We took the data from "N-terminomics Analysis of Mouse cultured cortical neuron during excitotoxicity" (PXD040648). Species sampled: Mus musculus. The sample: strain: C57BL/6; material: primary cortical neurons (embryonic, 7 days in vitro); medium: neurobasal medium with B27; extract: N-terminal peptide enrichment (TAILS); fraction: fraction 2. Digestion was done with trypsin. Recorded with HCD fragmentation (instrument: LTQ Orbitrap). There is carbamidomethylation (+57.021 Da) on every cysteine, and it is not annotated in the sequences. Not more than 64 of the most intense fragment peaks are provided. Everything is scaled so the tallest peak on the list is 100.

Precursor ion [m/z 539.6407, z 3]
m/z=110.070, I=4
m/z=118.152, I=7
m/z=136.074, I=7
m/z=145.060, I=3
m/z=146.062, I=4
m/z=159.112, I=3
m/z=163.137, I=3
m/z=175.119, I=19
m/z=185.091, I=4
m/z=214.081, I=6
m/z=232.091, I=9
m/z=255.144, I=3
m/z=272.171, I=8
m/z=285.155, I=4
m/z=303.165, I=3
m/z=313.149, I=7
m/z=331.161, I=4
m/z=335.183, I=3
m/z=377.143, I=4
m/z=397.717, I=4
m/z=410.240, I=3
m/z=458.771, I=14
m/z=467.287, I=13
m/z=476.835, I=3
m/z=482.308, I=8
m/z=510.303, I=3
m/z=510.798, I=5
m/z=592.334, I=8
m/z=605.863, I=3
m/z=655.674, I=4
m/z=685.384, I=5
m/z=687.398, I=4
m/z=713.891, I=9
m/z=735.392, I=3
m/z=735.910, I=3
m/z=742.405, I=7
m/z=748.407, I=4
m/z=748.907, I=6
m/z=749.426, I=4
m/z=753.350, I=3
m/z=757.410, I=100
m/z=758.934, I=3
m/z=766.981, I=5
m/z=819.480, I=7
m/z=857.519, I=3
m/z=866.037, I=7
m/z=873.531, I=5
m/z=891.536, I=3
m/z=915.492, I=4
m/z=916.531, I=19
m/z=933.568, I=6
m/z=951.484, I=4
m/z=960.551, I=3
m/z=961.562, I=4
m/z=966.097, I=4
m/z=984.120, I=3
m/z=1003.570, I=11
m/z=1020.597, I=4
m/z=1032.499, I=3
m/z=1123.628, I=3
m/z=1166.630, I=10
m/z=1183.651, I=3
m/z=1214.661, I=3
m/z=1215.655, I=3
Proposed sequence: (me2+4)-ASGSVYSPPTRPLPR - highly likely, 90%
Modified residues: a deuterated dimethyl label on the N-terminus
Calculated mass: 1615.8984 Da
Precursor error: +1.2 ppm
Bond coverage: 10 of 14
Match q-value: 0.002
From protein: Teneurin-3 (Tenm3, Q9WTS6)
Position in protein: 274-288
Species: Mus musculus
Order not shown by the fragments: P8-R11, P12-L13
Peak labels:
y1 +R 175.119
y2 +P 272.171
y4 +PL 482.308
y8 933.568
y8 2+ 467.287
y9 +S 1020.597
y9 2+ 510.798
y10 +Y 1183.651
y10 2+ 592.334
y12 2+ +SV 685.384
y13 2+ +G 713.891
y14 2+ +S 757.410
b4 335.183
y2-NH3 255.144
y7-NH3 819.480
y7-NH3 2+ 410.240
y8-NH3 916.531
y8-NH3 2+ 458.771
y9-NH3 1003.570
y10-NH3 1166.630
y14-H2O 2+ 748.407
y14-NH3 2+ 748.907
b12-H2O 1214.661
b12-NH3 1215.655
a2 163.137
int(SG) 145.060
int(SP) 185.091
int(SGS-H2O) 214.081
int(SGS) 232.091
int(SGSV) 331.161
imm(Y) 136.074